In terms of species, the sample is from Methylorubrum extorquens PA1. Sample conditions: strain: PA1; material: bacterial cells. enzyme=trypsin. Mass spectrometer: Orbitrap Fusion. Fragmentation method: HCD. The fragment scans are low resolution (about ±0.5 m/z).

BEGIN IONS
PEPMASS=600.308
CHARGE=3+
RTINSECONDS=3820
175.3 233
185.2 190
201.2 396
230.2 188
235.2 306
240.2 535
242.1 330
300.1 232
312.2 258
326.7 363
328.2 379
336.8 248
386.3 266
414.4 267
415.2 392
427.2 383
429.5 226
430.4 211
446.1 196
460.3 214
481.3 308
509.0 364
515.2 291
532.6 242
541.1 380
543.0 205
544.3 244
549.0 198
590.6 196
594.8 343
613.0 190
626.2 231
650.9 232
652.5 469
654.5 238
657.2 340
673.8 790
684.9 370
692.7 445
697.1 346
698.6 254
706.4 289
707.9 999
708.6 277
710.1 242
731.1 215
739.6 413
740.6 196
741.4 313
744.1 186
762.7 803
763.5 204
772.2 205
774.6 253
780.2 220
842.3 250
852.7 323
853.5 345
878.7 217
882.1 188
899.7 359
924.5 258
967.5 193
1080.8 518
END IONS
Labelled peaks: 175.3: y1, 312.2: y2, 652.5: y5, 739.6: y6, 852.7: y7, 967.5: y8, 1080.8: y9, 541.1: y9++, 590.6: y10++, 626.2: y11++, 386.3: b4, 427.2: y3 or y7++, 594.8: precursor-H2O+++, 740.6: y6 13C
Ranked matches: {"GSIQYAVLDLSPQDHR": "firm"}
PTMs: none
Formula: C78H123N23O26
Theoretical neutral mass: 1797.9010 Da
Matched intensity: 22%
Protein match: Trehalose-6-phosphate synthase (otsA, A0A1S1P7S5)
Residues: 62-77
Protein's organism: Methylorubrum extorquens
Neutral mass: 1797.902 Da